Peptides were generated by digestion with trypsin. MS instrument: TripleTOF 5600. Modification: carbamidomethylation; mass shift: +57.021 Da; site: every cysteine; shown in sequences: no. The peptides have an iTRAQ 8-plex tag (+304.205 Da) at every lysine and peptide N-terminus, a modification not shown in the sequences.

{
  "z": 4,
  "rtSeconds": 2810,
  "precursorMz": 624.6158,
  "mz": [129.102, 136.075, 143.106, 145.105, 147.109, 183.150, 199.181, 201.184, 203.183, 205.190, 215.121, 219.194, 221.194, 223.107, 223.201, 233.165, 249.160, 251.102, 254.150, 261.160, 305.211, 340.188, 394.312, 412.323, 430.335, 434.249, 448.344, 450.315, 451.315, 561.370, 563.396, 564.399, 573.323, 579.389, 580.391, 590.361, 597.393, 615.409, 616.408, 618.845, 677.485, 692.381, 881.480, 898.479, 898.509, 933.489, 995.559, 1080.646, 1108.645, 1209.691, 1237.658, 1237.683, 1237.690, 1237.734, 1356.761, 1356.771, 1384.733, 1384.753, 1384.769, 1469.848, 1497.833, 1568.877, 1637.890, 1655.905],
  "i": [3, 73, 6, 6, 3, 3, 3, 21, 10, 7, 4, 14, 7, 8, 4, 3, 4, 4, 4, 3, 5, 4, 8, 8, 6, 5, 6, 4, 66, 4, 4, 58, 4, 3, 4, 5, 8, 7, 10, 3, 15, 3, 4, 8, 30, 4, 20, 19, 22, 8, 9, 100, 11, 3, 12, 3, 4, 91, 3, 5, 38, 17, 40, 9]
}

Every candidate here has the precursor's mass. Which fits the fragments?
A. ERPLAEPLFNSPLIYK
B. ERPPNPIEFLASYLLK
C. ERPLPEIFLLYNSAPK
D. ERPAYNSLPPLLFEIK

Answer: B

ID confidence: 0.99
Matched peaks: 136.075 Y immonium, 223.107 internal-SY-CO, 233.165 internal-FL-CO, 251.102 internal-SY, 261.160 internal-FL, 305.211 tag ion, 340.188 internal-PIE, 434.249 b1, 451.315 y1, 564.399 y2, 573.323 b2-NH3, 590.361 b2, 677.485 y3, 881.480 b5-NH3, 898.509 b5, 995.559 b6, 1080.646 a7, 1108.645 b7, 1209.691 a8, 1237.683 b8, 1356.761 a9, 1384.753 b9, 1469.848 a10, 1497.833 b10, 1568.877 b11, 1637.890 b12-H2O, 1655.905 b12